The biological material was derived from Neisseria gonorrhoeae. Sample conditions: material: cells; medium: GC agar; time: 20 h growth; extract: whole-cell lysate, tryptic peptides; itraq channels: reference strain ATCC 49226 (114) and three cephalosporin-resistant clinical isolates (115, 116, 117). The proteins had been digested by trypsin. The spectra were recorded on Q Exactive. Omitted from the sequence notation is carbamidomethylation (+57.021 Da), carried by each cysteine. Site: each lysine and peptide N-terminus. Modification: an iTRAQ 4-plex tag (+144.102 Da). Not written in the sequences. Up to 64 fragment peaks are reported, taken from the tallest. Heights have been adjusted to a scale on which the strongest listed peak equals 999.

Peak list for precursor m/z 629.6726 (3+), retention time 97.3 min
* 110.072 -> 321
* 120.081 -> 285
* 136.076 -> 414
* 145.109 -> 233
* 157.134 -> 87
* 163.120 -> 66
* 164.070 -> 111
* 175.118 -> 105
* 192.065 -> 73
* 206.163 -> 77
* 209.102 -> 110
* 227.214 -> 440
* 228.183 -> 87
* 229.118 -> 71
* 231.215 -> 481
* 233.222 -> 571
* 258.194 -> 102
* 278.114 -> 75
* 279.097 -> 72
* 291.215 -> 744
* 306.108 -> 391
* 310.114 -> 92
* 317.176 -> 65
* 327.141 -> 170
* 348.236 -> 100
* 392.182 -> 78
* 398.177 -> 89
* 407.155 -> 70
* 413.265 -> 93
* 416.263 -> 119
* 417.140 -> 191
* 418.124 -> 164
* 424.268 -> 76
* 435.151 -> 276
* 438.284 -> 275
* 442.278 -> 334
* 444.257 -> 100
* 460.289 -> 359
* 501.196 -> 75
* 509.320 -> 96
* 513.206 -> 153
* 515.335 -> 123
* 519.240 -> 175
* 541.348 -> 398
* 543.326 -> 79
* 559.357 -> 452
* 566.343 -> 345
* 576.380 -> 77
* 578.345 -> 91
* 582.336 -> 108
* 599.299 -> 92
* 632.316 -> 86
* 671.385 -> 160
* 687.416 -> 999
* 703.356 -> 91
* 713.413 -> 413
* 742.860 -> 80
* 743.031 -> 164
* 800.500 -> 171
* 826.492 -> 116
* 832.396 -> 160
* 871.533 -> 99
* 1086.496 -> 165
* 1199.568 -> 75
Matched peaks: imm(H) = 110.072; imm(Y) = 136.076; intact tag = 145.109; b1+ = 258.194; y3-NH3+ = 310.114; y3+ = 327.141; internal IDY = 392.182; y4+ = 398.177; b3-H2O+ = 442.278; b3+ = 460.289; b4-H2O+ = 541.348; b4+ = 559.357; b5+ = 687.416; b6+ = 800.500; b7+ = 871.533
Best candidate: ITTVQLAIDYINAHNG
Est. probability: 0.99
Mods: only the fixed ones | Molecular formula: C81[13C]3H135N22[15N]O26 | Theoretical neutral mass: 1886.0020 Da | Mass error: -3.2 ppm | Intensity explained: 34% | Backbone bonds with an ion: 8 of 15 | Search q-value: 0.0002 | Residues whose order the peaks leave open: I8-N12, H14-G16